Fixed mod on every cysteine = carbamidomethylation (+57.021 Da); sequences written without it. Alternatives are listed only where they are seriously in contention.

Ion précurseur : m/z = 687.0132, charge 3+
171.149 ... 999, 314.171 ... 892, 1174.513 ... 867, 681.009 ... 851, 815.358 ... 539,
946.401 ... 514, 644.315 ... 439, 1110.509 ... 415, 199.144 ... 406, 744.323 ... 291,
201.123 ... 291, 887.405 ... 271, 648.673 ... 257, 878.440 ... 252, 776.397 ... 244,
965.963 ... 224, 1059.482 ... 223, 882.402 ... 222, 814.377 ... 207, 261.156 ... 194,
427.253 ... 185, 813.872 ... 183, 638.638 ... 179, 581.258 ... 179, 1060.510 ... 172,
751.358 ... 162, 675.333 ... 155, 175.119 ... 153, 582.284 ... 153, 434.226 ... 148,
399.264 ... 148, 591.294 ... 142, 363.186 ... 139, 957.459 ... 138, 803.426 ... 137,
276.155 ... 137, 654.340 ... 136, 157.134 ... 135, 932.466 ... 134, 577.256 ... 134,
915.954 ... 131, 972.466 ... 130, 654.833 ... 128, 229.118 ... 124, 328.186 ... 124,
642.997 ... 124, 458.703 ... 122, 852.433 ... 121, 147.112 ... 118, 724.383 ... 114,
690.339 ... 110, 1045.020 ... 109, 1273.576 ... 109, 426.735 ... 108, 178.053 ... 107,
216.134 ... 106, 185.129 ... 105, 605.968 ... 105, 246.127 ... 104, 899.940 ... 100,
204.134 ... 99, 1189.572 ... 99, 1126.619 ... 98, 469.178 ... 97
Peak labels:
147.112,y1
204.134,y2
261.156,y3
591.294,y11++
915.954,y16++
648.673,y17+++
229.118,b2
878.440,b7
899.940,b15++
582.284,y11-H2O++
1060.510,b9-H2O
201.123,a2
681.009,parent-H2O+++
Call: DLQHRLDEAEQLALKGGK plus a calcium ion in place of two protons (+37.947 Da), site not determined
Match confidence: very low, 20%
Other possibilities: DLQHRLDEAEQIALKGGK and a calcium ion in place of two protons (+37.947 Da), position not fixed by the fragments - very low, 20%
Mass alone cannot separate the I and L versions.

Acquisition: The sample is from Mus musculus. The digesting enzyme was trypsin. Which instrument and fragmentation? Q Exactive HF and HCD.